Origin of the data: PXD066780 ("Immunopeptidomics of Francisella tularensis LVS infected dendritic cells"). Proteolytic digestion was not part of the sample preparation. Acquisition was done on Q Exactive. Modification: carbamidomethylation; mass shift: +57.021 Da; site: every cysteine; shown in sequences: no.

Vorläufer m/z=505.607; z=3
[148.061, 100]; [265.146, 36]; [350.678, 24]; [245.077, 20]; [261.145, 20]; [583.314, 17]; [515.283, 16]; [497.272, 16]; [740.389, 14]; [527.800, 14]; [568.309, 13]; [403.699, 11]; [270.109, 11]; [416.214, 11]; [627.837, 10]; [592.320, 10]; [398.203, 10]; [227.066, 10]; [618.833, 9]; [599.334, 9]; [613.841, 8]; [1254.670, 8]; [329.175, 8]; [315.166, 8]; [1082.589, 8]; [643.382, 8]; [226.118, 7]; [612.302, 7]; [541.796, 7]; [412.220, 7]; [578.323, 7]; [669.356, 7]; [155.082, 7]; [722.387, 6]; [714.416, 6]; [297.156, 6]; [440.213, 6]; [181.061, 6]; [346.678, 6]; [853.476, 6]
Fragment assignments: 148.06: y1, 261.15: y2, 583.31: b12-H2O²⁺, 515.28: b5, 497.27: b5-H2O, 270.11: internal-GPD, 416.21: b4, 627.84: b13²⁺, 592.32: b12²⁺, 398.20: b4-H2O, 618.83: b13-H2O²⁺, 1254.67: b13, 315.17: b3, 1082.59: b11, 643.38: b6, 541.80: b11²⁺, 155.08: internal-GP, 722.39: y14²⁺, 297.16: b3-H2O
Peptide candidates:
#1 ADKTVKGPDGLTALE: 99%
Matched intensity: 55% | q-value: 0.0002